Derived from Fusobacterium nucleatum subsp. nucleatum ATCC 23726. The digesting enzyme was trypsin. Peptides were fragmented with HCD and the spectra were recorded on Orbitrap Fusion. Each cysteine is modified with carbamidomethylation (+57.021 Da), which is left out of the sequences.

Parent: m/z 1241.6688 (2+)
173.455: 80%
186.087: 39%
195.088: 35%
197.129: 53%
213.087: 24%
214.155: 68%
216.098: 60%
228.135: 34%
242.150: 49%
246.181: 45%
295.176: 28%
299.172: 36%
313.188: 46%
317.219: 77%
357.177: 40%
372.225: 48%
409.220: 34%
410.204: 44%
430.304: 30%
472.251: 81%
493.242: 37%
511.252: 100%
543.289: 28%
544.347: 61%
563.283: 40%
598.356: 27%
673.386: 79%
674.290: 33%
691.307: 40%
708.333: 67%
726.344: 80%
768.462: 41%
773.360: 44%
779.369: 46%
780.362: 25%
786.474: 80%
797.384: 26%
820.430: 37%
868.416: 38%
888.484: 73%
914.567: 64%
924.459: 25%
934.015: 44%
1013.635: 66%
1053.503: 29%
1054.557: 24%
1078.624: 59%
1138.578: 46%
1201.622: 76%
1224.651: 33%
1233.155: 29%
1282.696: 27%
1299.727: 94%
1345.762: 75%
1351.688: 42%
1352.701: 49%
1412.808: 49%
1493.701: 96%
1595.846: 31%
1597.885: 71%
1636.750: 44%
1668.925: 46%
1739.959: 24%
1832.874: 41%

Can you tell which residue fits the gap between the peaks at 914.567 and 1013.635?
The difference is 99.068, which corresponds to valine (V), residue mass 99.068.

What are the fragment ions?
246.181 [y2], 317.219 [y3], 430.304 [y4], 544.347 [y5], 673.386 [y6], 786.474 [y7], 914.567 [y8], 1013.635 [y9], 1299.727 [y12], 1412.808 [y13], 1597.885 [y15], 1668.925 [y16], 1739.959 [y17], 242.150 [b2], 313.188 [b3], 768.462 [y7-H2O], 1282.696 [y12-NH3], 295.176 [b3-H2O], 409.220 [b4-H2O], 410.204 [b4-NH3], 511.252 [b5-NH3], 726.344 [b7-NH3], 797.384 [b8-NH3], 868.416 [b9-NH3], 924.459 [b10-H2O], 1053.503 [b11-NH3], 214.155 [a2], 1233.155 [precursor-NH3++], 186.087 [int AN], 216.098 [int NT], 228.135 [int NI], 299.172 [int LAN], 357.177 [int IEN]

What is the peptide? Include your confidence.
QLANTNTAAGQIGNDVKIENIAVK, probability 0.99

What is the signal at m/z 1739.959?
The ion y17 accounts for m/z 1739.959: the last 17 residues (AAGQIGNDVKIENIAVK), charge 1+.

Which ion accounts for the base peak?
What appears at m/z 511.252 is b5-NH3, namely the first 5 residues (QLANT), charge 1+ after loss of ammonia.